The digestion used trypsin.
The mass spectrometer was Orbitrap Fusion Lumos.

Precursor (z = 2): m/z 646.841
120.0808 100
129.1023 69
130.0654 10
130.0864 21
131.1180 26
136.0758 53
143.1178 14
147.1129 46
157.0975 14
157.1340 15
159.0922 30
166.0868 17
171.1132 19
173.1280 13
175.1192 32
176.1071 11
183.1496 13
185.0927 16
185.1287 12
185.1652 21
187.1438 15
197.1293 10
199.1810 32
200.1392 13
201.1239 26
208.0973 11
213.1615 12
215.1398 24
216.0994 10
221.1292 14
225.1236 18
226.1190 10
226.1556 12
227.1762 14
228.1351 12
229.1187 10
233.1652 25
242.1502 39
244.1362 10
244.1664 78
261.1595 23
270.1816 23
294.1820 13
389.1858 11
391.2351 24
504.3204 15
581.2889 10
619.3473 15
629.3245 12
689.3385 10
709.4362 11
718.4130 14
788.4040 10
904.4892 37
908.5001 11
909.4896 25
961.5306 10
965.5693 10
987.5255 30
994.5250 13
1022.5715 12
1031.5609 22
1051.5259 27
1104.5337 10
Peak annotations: y1 = 147.1129, y2 = 244.1664, y3 = 391.2351, y4 = 504.3204, y5 = 619.3473, y6 = 718.4130, y7 = 904.4892, y8 = 1051.5259, b2 = 242.1502, b3 = 389.1858, y1-H2O = 129.1023, y1-NH3 = 130.0864, y2-H2O = 226.1556, y8-CH4SO = 987.5255, y9-H2O^2+ = 581.2889, b2-NH3 = 225.1236, F immonium = 120.0808, W immonium = 159.0922
Best candidate: LQM[Oxidation]WVDIFPK
How sure: good, 95%
Runners-up: none found
PTMs: oxidation on M3
Calculated monoisotopic mass: 1291.6635 Da
Matched intensity: 44%
Observed mass: 1291.667 Da
Residues the ladder does not order: L1-Q2